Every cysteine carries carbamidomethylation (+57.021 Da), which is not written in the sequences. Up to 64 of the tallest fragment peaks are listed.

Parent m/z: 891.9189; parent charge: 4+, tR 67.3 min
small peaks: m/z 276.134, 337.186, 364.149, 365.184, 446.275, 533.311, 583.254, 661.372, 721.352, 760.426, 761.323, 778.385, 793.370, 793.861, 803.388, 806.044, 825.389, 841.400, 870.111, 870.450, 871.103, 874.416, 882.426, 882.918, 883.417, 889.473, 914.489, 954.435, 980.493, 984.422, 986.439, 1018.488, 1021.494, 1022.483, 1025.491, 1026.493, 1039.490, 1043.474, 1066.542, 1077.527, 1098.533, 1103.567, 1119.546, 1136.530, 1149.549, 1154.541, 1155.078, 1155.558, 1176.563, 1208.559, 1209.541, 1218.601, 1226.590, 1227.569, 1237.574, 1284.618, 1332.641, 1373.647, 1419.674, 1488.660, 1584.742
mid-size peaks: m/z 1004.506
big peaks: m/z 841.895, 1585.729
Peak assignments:
y7 870.450
y10 +HET 1237.574
y17++ 986.439
y21++ 1208.559
y21+++ 806.044
b7 874.416
b8 +F 1021.494
b9 +Q 1149.549
y11-H2O 1332.641
y17-CH4SO++ 954.435
y21-CH4SO++ 1176.563
b15-H2O++ 882.426
b15-NH3++ 882.918
b15-NH3++ iso1 883.417
Shortlist:
1. FRCPEALFQPSFLGMESCGIHETVYNSIM(+15.99)K (about even)
2. FRCPEALFQPSFLGM(+15.99)ESCGIHETVYNSIMK (less likely)
Too few site-determining ions to place the modification firmly.
Observed mass: 3563.646 Da

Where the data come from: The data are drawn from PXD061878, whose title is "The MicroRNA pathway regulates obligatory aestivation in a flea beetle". Sample organism: Psylliodes chrysocephalus. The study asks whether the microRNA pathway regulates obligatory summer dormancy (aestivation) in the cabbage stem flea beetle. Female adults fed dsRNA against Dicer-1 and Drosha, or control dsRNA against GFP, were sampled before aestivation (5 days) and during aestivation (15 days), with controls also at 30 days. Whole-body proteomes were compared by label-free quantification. Recorded for this sample: material: whole body, adult females (pool of 4). Cleavage enzyme: trypsin. Acquisition details: instrument Q Exactive, fragmentation HCD.